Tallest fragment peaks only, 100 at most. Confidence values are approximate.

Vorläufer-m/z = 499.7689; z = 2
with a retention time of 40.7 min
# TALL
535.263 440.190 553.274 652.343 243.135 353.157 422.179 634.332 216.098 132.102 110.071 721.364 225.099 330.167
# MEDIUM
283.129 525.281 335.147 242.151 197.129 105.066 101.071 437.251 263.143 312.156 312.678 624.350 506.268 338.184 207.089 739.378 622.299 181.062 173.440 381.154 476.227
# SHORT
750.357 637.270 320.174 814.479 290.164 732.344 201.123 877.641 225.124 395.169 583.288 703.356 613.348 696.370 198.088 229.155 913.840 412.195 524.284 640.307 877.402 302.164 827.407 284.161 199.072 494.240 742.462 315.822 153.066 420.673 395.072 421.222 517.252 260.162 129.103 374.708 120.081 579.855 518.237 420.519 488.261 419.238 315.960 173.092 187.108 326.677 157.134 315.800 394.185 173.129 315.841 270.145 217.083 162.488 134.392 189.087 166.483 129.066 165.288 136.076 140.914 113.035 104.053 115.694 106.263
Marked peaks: 132.102: y1; 260.162: y2; 216.098: b2; 353.157: b3; 440.190: b4; 553.274: b5; 652.343: b6; 326.677: b6++; 739.378: b7; 242.151: y2-H2O; 243.135: y2-NH3; 330.167: y3-NH3; 198.088: b2-H2O; 199.072: b2-NH3; 335.147: b3-H2O; 422.179: b4-H2O; 535.263: b5-H2O; 634.332: b6-H2O; 721.364: b7-H2O; 412.195: a4; 525.281: a5; 624.350: a6; 173.129: internal SL-CO; 187.108: internal VS; 201.123: internal SL; 207.089: internal HS-H2O; 225.099: internal HS; 320.174: internal HSL-H2O; 338.184: internal HSL; 437.251: internal HSLV; 101.071: Q immonium; 110.071: H immonium
ID: SQHSLVSQL - 99%
Mods: none
Molecular formula: C42H71N13O15
Calculated mass: 997.5193 Da
Share of listed intensity explained: 68%
Bond coverage: 7 of 8
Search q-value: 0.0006
Protein's organism: Homo sapiens
Measured neutral mass: 997.523 Da
Order not fixed by the main ion series: S1-Q2

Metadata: Source organism: Homo sapiens. Undigested sample; no protease applied. The measurements were made on Orbitrap Fusion.